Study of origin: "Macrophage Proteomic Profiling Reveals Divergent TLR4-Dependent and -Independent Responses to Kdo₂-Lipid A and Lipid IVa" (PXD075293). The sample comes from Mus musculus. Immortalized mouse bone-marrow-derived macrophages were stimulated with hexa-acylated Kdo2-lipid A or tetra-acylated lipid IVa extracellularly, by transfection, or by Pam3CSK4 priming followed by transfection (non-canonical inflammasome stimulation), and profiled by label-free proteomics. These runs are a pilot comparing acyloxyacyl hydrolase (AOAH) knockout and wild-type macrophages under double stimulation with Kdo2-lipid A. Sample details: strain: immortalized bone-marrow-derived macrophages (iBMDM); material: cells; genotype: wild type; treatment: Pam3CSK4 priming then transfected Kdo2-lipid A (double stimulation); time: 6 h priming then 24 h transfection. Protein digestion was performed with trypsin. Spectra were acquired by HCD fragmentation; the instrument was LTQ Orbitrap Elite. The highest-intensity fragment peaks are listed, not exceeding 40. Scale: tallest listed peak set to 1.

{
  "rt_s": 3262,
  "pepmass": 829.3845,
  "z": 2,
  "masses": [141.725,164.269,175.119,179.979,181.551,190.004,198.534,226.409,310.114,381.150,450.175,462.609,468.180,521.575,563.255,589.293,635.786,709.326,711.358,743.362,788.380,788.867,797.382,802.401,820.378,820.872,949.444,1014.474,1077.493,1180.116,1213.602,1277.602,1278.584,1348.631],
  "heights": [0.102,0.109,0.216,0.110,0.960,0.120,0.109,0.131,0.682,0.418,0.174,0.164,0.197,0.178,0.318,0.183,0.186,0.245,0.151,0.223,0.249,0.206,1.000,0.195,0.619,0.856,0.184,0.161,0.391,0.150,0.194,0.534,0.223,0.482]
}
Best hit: [+57.0215]-DHASIQM[+15.9949]NVAEVDR (medium, 80%) or D[+57.0215]HASIQM[+15.9949]NVAEVDR (very low, 5%)
These differ only in where the modification sits.
Observed mass: 1656.754 Da
Assigned peaks, taking the likeliest candidate: 175.119 (y1); 310.114 (b2); 381.150 (b3); 450.175 (b4-18); 468.180 (b4); 563.255 (b5-18); 589.293 (y5); 709.326 (b6); 711.358 (y13-64^2); 743.362 (y13^2); 797.382 (prec-64^2); 802.401 (y7); 820.378 (prec-18^2); 820.872 (prec-17^2); 949.444 (y8); 1077.493 (y9); 1277.602 (y11); 1348.631 (y12)